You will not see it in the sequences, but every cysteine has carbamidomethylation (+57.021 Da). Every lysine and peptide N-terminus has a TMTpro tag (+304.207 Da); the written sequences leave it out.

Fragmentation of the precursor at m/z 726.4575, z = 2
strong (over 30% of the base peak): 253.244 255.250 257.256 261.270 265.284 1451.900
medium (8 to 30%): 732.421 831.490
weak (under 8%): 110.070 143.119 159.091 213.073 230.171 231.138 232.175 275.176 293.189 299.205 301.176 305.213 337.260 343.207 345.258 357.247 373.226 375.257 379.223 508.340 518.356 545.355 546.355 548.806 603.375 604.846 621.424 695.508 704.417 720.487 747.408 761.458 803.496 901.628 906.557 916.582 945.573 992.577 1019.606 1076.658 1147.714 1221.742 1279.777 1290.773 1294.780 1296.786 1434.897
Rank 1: AGIGEVLGK 85%
Modified residues: only the fixed ones
Molecular formula: C53[13C]14H116N12[15N]4O18
Precursor error: -0.0 ppm
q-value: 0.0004
Neutral mass: 1450.900 Da
Cleavage: one end was not made by the enzyme
Order not shown by the fragments: G2-I3, G8-K9
Labelled peaks: 305.213 [cleaved tag] | 508.340 [y2] | 518.356 [a3] | 546.355 [b3] | 603.375 [b4] | 621.424 [y3] | 720.487 [y4] | 732.421 [b5] | 803.496 [a6] | 831.490 [b6] | 906.557 [y6] | 1076.658 [y8] | 1451.900 [p]

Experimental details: The analysed material came from Cricetulus griseus. Sample conditions: run type: fraction series; strain: CHO-K1 GS; material: cells; extract: tryptic peptides, high pH reversed-phase fraction; fraction: fraction 3. The digest was prepared with trypsin. MS used: timsTOF Pro.